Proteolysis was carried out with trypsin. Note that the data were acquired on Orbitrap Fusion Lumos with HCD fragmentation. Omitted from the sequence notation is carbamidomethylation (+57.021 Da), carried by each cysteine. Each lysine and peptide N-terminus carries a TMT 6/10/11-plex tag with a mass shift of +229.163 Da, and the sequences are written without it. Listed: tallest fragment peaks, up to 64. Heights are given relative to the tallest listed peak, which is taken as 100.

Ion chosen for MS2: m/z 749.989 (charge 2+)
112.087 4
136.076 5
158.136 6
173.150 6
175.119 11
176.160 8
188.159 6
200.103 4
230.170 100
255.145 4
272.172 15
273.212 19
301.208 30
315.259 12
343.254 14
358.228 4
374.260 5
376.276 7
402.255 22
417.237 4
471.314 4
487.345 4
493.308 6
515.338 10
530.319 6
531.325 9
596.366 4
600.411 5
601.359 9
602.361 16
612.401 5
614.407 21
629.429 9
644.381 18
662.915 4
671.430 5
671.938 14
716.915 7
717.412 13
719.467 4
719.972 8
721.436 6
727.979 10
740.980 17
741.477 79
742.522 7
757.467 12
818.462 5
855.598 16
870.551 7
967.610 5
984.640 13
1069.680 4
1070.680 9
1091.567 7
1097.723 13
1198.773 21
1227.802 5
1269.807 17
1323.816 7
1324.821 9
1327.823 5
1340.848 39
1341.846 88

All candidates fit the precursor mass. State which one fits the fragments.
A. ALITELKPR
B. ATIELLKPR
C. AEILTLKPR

Choice B (ATIELLKPR). Matched fragment ions of the b and y series: 12 for A, 15 for B and 12 for C.

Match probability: 99%
Ion assignments: 112.09: imm. R-NH3, 175.12: y1, 230.17: tag ion, 255.15: y2-NH3, 272.17: y2, 273.21: a1, 301.21: b1, 374.26: a2, 402.26: b2, 487.35: a3, 515.34: b3, 612.40: y3-NH3, 614.41: b7++, 629.43: y3, 644.38: b4, 740.98: precursor-H2O++, 741.48: precursor-NH3++, 757.47: b5, 855.60: y5, 870.55: b6, 967.61: y6-NH3, 984.64: y6, 1097.72: y7, 1198.77: y8, 1227.80: b7